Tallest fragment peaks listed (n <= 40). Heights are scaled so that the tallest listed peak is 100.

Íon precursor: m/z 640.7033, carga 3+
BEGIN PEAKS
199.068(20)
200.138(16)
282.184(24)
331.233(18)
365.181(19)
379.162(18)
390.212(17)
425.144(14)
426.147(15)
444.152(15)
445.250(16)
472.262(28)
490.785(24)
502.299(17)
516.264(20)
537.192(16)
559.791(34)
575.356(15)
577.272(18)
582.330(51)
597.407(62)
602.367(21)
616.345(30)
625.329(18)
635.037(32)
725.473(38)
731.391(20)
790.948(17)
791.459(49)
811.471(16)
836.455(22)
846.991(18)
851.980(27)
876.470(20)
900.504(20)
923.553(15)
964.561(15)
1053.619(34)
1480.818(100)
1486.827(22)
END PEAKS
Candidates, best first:
  NLLVGIFAGAKPTSGYAIK: 90%
Calculated monoisotopic mass: 1919.0880 Da
Error: +0.0 ppm
Explained intensity: 30%
Backbone bonds with an ion: 6 of 18
From protein: PrcB C-terminal (SAMN05444388_10351, A0A1M5KFK6)
Organism: Flavobacterium johnsoniae
Order not shown by the fragments: N1-L2, L3-V4, G5-F7, A8-A10, P12-Y16, A17-K19
Labelled peaks:
331.233 y3
836.455 y8
964.561 y9
582.330 y12^2+
1480.818 y15
846.991 y17^2+
811.471 b8-17
200.138 a2
635.037 precursor-17^3+
379.162 SGYA internal

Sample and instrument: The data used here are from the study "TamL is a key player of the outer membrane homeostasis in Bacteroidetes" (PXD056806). organism=Flavobacterium johnsoniae. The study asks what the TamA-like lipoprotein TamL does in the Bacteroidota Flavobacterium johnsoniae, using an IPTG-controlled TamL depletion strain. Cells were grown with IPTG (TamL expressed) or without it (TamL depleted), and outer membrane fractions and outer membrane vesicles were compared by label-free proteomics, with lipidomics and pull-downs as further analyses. Conditions of this sample: medium: CYE medium. Cleavage enzyme: trypsin. Instrument = timsTOF Pro.